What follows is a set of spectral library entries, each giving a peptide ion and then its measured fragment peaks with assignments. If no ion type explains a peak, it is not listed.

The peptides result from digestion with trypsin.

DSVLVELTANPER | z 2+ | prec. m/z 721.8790
102.054 5 = imm. E / 203.066 7 = b2 / 284.124 51 = b3-H2O / 302.135 34 = b3 / 384.190 8 = y3-NH3
397.207 5 = b4-H2O / 401.214 15 = y3 / 415.219 24 = b4 / 498.227 6 = y4-NH3 / 515.258 14 = y4
687.342 47 = y6 / 800.426 43 = y7 / 911.462 10 = y8-H2O / 929.469 100 = y8 / 1028.538 71 = y9
1141.621 27 = y10
Chance of being right: 99%

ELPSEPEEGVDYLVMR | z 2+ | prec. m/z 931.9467
215.139 9 = a2 / 243.134 3 = b2 / 296.124 21 = int. PSE-H2O / 306.160 3 = y2 / 314.135 15 = int. PSE
356.147 2 = int. EPE / 443.179 2 = int. SEPE / 518.318 2 = y4 / 681.376 12 = y5 / 796.401 10 = y6
895.469 4 = y7 / 952.491 17 = y8 / 1063.516 2 = y9-H2O / 1081.532 13 = y9 / 1210.579 7 = y10
1289.615 4 = y11-H2O / 1307.630 100 = y11 / 1436.676 6 = y12 / 1523.706 7 = y13 / 1602.747 4 = y14-H2O
1620.759 16 = y14
Chance of being right: 99%